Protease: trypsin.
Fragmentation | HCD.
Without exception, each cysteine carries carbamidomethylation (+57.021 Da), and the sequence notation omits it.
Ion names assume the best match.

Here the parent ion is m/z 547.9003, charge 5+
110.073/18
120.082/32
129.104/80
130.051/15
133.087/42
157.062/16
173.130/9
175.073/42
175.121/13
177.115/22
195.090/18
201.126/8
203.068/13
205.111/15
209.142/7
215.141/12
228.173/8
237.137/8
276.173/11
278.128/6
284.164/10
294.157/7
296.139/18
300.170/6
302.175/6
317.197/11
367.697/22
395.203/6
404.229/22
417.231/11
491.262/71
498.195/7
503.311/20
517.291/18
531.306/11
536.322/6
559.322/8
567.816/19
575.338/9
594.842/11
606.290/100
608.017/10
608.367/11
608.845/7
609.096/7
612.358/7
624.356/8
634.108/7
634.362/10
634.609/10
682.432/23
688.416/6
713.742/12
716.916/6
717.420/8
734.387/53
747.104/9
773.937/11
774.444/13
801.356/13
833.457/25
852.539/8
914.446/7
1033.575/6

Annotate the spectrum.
[(175.121, "y1+"), (317.197, "y3+"), (404.229, "y4+"), (491.262, "y5+"), (606.290, "y6+"), (734.387, "y7+"), (367.697, "y7++"), (833.457, "y8+"), (417.231, "y8++"), (1033.575, "y10+"), (517.291, "y10++"), (567.816, "y11++"), (624.356, "y12++"), (716.916, "y14++"), (773.937, "y15++"), (608.017, "y17+++"), (713.742, "y20+++"), (203.068, "b2+"), (498.195, "b5+"), (801.356, "b8+"), (914.446, "b9+"), (300.170, "y3-NH3+"), (175.073, "a2+"), (173.130, "SI-CO internal"), (195.090, "GH internal"), (201.126, "SI internal"), (209.142, "HV-CO internal"), (215.141, "IT internal"), (228.173, "VK internal"), (237.137, "HV internal"), (276.173, "FK internal"), (278.128, "TGH-H2O internal"), (284.164, "ITS-H2O internal"), (294.157, "GHV internal"), (296.139, "TGH internal"), (302.175, "ITS internal"), (110.073, "imm(H)"), (120.082, "imm(F)"), (717.420, "y14++ isotope"), (774.444, "y15++ isotope")]

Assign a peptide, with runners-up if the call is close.
1. DSTGHVGFIFKNGKITSIVKDSSAAR (99%)

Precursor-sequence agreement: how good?
Calc. m/z 547.8953, error +9.1 ppm.

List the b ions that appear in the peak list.
b2, b5, b8 and b9.

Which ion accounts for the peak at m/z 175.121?
The peak at m/z 175.121 is y1+: the last residue (R), charge 1+.